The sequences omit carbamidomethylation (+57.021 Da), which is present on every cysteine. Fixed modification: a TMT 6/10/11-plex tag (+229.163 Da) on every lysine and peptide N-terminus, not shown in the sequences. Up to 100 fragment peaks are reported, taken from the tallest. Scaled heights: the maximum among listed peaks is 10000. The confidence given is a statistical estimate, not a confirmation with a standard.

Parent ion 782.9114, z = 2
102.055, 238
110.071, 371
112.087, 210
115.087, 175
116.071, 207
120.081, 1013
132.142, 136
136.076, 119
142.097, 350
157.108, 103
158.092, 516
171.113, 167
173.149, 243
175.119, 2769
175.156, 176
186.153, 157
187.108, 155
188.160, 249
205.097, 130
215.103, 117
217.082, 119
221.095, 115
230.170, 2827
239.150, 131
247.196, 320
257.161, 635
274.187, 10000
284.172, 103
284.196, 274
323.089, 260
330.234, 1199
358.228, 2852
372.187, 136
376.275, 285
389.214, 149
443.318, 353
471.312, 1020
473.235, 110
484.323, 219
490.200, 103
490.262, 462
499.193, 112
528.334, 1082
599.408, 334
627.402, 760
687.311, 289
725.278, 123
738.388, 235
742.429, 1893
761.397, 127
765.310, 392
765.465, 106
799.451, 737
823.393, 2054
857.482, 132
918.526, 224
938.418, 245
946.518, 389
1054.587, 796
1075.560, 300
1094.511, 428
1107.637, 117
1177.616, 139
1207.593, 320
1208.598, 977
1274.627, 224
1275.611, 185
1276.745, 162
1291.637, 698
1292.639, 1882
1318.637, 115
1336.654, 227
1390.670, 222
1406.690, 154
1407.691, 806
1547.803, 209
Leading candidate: QLGVDGFETDVR (prob. 0.99)
Modifications: only the fixed ones
Error: -0.8 ppm
Matched intensity: 75%
Cleavages seen: 11 of 11
Order not shown by the fragments: none
Assignments: imm E 102.055; imm R-NH3 112.087; imm F 120.081; y1-H2O 157.108; y1-NH3 158.092; int LG 171.113; y1 175.119; int VD-CO 187.108; int GF 205.097; int VD 215.103; int TD 217.082; cleaved tag 230.170; y2-NH3 257.161; y2 274.187; a1 330.234; b1 358.228; y3-NH3 372.187; y3 389.214; a2 443.318; b2 471.312; y4-NH3 473.235; y4 490.262; b3 528.334; a4 599.408; b4 627.402; b5 742.429; b6 799.451; y7 823.393; a7 918.526; y8 938.418; b7 946.518; b8 1075.560; y10 1094.511; y11 1207.593; b10 1291.637

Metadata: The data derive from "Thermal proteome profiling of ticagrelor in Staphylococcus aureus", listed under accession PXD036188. The sample was prepared from Staphylococcus aureus. Protein digestion was performed with trypsin. Data were collected on Q Exactive.